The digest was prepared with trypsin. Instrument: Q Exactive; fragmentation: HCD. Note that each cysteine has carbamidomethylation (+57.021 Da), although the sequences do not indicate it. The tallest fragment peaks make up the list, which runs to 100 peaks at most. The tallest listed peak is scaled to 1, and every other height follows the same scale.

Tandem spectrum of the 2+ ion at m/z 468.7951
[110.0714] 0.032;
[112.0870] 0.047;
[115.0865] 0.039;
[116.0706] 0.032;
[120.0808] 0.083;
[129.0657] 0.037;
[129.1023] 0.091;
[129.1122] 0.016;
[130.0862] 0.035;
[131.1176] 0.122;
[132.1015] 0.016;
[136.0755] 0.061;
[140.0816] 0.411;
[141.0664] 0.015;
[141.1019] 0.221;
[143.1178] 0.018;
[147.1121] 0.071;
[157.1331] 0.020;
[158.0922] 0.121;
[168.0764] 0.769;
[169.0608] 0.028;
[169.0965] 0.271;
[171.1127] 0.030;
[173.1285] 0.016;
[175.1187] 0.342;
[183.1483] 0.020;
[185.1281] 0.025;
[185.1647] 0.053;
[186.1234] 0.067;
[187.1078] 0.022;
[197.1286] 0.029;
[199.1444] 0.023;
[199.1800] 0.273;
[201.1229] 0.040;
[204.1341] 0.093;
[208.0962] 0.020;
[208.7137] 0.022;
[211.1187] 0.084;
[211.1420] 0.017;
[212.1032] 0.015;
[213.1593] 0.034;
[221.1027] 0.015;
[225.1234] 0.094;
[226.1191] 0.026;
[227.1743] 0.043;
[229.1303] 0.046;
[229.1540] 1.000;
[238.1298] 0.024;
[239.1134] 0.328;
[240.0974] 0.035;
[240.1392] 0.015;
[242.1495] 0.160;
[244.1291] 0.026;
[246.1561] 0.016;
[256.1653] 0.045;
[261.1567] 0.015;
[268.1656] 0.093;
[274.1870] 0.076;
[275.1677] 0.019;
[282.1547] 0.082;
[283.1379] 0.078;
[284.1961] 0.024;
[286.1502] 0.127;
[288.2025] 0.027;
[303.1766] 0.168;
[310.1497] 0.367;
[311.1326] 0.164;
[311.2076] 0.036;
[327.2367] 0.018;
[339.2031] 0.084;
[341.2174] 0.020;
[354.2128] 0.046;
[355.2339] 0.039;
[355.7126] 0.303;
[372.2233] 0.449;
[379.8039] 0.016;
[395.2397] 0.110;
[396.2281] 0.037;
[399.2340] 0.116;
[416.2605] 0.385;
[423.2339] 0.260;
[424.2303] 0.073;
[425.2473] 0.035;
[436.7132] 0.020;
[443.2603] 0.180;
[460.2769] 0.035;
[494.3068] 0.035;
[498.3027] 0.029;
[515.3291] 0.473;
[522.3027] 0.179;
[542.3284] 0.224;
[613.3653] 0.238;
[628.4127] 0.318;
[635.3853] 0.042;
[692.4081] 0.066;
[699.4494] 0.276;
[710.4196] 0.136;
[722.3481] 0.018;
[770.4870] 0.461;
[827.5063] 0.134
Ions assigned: y1-18 = 129.1023, y1-17 = 130.0862, y1 = 147.1121, y2-18 = 186.1234, y2-17 = 187.1078, a2 = 199.1800, y2 = 204.1341, b2 = 227.1743, y3 = 275.1677, y4-18 = 354.2128, y8^2 = 355.7126, y4 = 372.2233, y5 = 443.2603, y6 = 542.3284, y7 = 613.3653, y8 = 710.4196
Match: LIPAVAPAGK
Reliability: fairly high, 90%
Bonds covered: 8 of 9; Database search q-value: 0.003; Precursor neutral mass: 935.576 Da